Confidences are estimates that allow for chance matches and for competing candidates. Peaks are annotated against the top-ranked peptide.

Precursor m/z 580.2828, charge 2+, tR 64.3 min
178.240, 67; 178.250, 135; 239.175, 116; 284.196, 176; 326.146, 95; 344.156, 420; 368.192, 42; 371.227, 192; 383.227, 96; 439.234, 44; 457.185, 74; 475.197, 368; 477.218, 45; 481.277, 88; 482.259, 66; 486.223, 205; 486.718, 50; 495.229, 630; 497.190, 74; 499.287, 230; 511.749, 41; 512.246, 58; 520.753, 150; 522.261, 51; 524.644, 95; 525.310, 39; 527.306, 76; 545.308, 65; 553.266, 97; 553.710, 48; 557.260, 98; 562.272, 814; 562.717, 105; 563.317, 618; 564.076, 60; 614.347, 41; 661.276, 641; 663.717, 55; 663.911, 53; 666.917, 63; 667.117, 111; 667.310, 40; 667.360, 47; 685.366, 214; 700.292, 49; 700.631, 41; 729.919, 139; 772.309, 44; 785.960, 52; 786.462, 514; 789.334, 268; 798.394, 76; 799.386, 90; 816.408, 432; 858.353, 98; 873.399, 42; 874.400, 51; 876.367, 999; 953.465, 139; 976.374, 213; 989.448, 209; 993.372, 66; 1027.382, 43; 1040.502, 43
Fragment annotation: 284.196 is b3; 326.146 is y3-H2O; 344.156 is y3; 371.227 is b4; 457.185 is y4-H2O; 475.197 is y4; 481.277 is b5-H2O; 482.259 is b5-NH3; 486.223 is y8-H2O^2; 486.718 is y8-NH3^2; 495.229 is y8^2; 499.287 is b5; 511.749 is b9-H2O^2; 520.753 is b9^2; 661.276 is y5; 667.360 is b6-H2O; 685.366 is b6; 772.309 is y6-NH3; 789.334 is y6; 798.394 is b7-H2O; 799.386 is b7-NH3; 816.408 is b7; 858.353 is y7-H2O; 876.367 is y7; 953.465 is b8; 989.448 is y8; 1040.502 is b9
Sequences that fit:
  GLLSQWMHST (0.99)
Modified residues: none | Mass error: +1.6 ppm | Share of listed intensity explained: 58% | Backbone bonds with an ion: 8 of 9 | Protein match: Dedicator of cytokinesis protein 10 (DOCK10, Q96BY6) | Position in protein: 1418-1427 | Taxon: Homo sapiens | Order not shown by the fragments: G1-L2

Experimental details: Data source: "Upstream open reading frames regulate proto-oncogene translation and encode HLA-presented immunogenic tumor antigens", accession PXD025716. In terms of species, the sample is from Homo sapiens. Conditions of this sample: material: CD34-enriched hematopoietic progenitor cells from mobilized blood; clinical group: benign (no hematological malignancy); extract: HLA class I peptides (W6/32 immunoaffinity); method: nano-LC-MS/MS, Orbitrap Fusion Lumos, CID, positive. The samples were not digested with a protease. The spectra were recorded with CID fragmentation.